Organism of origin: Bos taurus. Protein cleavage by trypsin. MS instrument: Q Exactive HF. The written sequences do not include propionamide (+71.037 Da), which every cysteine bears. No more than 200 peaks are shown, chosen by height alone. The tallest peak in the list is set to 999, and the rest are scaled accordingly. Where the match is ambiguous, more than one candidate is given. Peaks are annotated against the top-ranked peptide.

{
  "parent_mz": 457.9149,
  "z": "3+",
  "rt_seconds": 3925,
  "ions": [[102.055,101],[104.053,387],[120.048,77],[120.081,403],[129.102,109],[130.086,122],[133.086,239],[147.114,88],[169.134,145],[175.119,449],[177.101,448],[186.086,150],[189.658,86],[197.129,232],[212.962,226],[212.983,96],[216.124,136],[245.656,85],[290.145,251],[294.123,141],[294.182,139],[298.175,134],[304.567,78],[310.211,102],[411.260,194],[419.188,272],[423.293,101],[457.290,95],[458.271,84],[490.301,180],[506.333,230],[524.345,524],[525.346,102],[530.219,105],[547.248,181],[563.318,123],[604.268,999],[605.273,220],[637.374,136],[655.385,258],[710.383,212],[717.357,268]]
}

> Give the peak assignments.
175.12 y1 +R, 290.15 y2 +D, 419.19 y3 +E, 547.25 y4 +Q, 604.27 y5 +G, 717.36 y6 +L, 298.18 b3 +TPV, 411.26 b4 +L, 524.35 b5 +L, 655.39 b6 +M, 530.22 y4-NH3, 294.12 y5-NH3++, 506.33 b5-H2O, 637.37 b6-H2O, 169.13 internal PV-CO, 186.09 internal GQ, 197.13 internal PV, 310.21 internal PVL, 423.29 internal PVLL, 102.06 immonium E, 104.05 immonium M, 525.35 b5 13C, 605.27 y5 13C

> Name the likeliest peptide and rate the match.
TPVLLMLGQEDR (0.99)

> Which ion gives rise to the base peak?
m/z 604.268, ion y5, the last 5 residues (GQEDR), charge 1+.